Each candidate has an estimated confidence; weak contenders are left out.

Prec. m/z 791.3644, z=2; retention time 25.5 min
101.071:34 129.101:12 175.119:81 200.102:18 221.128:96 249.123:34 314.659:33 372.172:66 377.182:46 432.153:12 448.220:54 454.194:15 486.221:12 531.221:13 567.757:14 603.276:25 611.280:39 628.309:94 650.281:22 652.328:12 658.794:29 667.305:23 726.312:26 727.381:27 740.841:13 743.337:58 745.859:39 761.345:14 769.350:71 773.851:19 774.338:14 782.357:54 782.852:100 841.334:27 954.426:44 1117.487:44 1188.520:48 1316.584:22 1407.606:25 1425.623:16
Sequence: TFQAYLDDC[+57.0215]HRR, probability 99%
Mass error: -0.7 ppm; Backbone bonds with an ion: 8 of 11; Neutral mass: 1580.714 Da; Stretches of unproven order: L6-D7, C9-R11
Marked peaks: 101.07 imm. Q; 175.12 y(1); 200.10 int QA; 221.13 a(2); 249.12 b(2); 377.18 b(3); 448.22 b(4); 454.19 int C[+57.0215]HR; 486.22 y(7) 2+; 567.76 y(8) 2+; 603.28 y(9) 2+; 611.28 b(5); 628.31 y(4); 658.79 y(10)-NH3 2+; 667.31 y(10) 2+; 726.31 y(5)-NH3; 740.84 y(11) 2+; 743.34 y(5); 782.36 p-H2O 2+; 782.85 p-NH3 2+; 841.33 y(6)-NH3; 954.43 b(8); 1117.49 y(8)-NH3; 1188.52 y(9)-NH3; 1316.58 y(10)-NH3; 1407.61 b(11)

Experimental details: The sample: run type: standard. Which fragmentation method? HCD. No biological sample was used; the peptides were synthesised.